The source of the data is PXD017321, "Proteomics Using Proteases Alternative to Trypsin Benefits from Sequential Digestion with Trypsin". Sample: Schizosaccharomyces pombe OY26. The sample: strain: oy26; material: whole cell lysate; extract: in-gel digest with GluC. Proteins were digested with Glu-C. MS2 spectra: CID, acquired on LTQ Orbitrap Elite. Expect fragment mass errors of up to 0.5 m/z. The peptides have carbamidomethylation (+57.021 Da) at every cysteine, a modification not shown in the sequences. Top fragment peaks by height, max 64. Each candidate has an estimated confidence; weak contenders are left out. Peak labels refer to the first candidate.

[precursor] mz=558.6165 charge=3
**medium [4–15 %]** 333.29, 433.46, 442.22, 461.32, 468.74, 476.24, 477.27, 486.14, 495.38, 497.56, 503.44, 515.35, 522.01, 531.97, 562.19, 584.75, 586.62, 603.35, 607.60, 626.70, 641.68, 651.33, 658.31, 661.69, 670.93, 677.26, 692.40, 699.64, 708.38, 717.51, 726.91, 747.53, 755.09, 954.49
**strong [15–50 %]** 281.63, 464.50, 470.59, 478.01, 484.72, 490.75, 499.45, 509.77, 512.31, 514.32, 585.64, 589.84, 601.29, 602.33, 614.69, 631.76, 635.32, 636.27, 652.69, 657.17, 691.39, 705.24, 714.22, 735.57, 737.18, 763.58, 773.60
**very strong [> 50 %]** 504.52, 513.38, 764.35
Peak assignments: 333.29 y(3) | 461.32 y(4) | 464.50 y(8)++ | 499.45 b(9)++ | 504.52 b(5) | 509.77 y(14)+++ or b(14)+++ | 522.01 y(9)++ | 562.19 y(5) | 607.60 b(11)++ | 635.32 y(11)++ | 677.26 y(6) | 735.57 y(13)++ | 747.53 b(7)
What it could be:
1. FGSIVKDYSDTKGKE (prob. 99%)
Mass error: -1.9 ppm
Cleavages seen: 9 of 14
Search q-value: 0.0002
Protein: 2-isopropylmalate synthase (leu3, O59736)
Protein positions: 428-442
Precursor neutral mass: 1672.828 Da
Order not shown by the fragments: F1-G2, S3-I4, Y8-S9, G13-E15